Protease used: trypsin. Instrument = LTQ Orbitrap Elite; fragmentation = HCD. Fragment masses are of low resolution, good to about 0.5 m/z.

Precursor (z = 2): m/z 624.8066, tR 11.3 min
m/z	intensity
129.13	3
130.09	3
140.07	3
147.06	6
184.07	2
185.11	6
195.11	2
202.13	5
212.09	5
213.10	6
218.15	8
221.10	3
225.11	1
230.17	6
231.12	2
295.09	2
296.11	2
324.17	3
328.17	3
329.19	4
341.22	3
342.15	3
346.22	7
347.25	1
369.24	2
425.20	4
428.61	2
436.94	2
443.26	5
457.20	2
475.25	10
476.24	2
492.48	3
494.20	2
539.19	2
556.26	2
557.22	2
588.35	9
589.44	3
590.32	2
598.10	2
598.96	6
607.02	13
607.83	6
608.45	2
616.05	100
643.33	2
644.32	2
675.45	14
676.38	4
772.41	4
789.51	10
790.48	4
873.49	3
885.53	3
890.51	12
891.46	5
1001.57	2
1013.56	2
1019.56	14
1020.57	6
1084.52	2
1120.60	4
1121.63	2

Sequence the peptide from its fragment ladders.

For precursor m/z 624.8066 and charge 2+: neutral mass 1247.599 Da.

Starting from water plus a proton (19.018), the y series reads from the C-terminus:
y1 147.06: +128.04 = K/Q
y2 218.15: +71.09 = A
y3 346.22: +128.07 = K/Q
y4 475.25: +129.03 = E
y5 588.35: +113.10 = L/I
y6 675.45: +87.10 = S
y7 789.51: +114.06 = N
y8 890.51: +101.00 = T
y9 1019.56: +129.05 = E
y10 1120.60: +101.04 = T
Intact peptide (MH+) less the final y ion: 128.01 = K/Q

The matched peptide reads QTETNSLEQAK and has a calculated mass of 1247.599 Da. The steps do not tell L from I or K from Q, so the letters chosen there are not shown by the ladders.

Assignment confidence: near certain, 99%
Annotation: 129.13: y(1)-H2O+, 147.06: y(1)+, 202.13: a(2)+, 212.09: b(2)-H2O+, 213.10: b(2)-NH3+, 218.15: y(2)+, 230.17: b(2)+, 328.17: y(3)-H2O+, 341.22: b(3)-H2O+, 342.15: b(3)-NH3+, 346.22: y(3)+, 443.26: b(4)-NH3+, 475.25: y(4)+, 476.24: y(4)+ 13C, 556.26: b(5)-H2O+, 588.35: y(5)+, 589.44: y(5)+ 13C, 616.05: precursor-H2O++, 643.33: b(6)-H2O+, 644.32: b(6)-NH3+, 675.45: y(6)+, 676.38: y(6)+ 13C, 772.41: y(7)-NH3+, 789.51: y(7)+, 790.48: y(7)+ 13C, 873.49: y(8)-NH3+, 885.53: b(8)-H2O+, 890.51: y(8)+, 891.46: y(8)+ 13C, 1001.57: y(9)-H2O+, 1019.56: y(9)+, 1020.57: y(9)+ 13C, 1084.52: b(10)-H2O+, 1120.60: y(10)+, 1121.63: y(10)+ 13C